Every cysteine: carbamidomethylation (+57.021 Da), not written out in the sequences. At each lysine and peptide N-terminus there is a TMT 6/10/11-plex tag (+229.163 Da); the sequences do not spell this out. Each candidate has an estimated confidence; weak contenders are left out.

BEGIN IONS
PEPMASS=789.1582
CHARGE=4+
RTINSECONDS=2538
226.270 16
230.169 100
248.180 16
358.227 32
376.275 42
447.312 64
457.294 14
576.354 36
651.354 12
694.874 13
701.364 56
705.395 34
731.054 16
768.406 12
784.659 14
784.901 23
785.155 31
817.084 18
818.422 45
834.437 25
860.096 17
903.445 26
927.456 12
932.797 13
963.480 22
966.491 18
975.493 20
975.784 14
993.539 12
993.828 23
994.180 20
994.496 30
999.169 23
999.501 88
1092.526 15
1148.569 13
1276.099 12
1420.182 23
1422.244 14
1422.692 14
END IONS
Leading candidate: QVEDEKNSFREQLEEEEEAK (prob. 0.99)
Modifications: only the fixed ones
Molecular formula: C126[13C]12H220N31[15N]3O49
Calculated mass: 3152.6082 Da
Share of listed intensity explained: 64%
Backbone bonds with an ion: 13 of 19
Protein's organism: Homo sapiens
Order taken from the database: E3-D4, E5-N7, R10-L13
Fragment ions: y(1) +K at 376.275 | y(2) +A at 447.312 | y(3) +E at 576.354 | y(4) +E at 705.395 | y(5) +E at 834.437 | y(6) +E at 963.480 | y(7) +E at 1092.526 | y(16)+++ at 818.422 | y(19)+++ +VED at 932.797 | b(1) +Q at 358.227 | b(2) +V at 457.294 | b(4) +ED at 701.364 | b(7)++ +EKN at 651.354 | b(8)++ +S at 694.874 | b(9)++ +F at 768.406 | b(14)+++ at 731.054 | b(16)+++ +EE at 817.084 | b(17)+++ +E at 860.096 | b(12)-NH3++ at 966.491 | precursor-H2O++++ at 784.659 | precursor-NH3++++ at 784.901 | intact tag at 230.169 | precursor-NH3++++ iso1 at 785.155

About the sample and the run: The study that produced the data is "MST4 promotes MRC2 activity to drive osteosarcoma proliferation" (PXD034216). Biological source: Homo sapiens. Sample conditions: strain: SaOS-2; material: osteosarcoma cells; tmt mix: MST4 overexpression and empty vector control, three replicates each. Protease used: trypsin. Mass spectrometer: Orbitrap Fusion. Fragmentation method: HCD.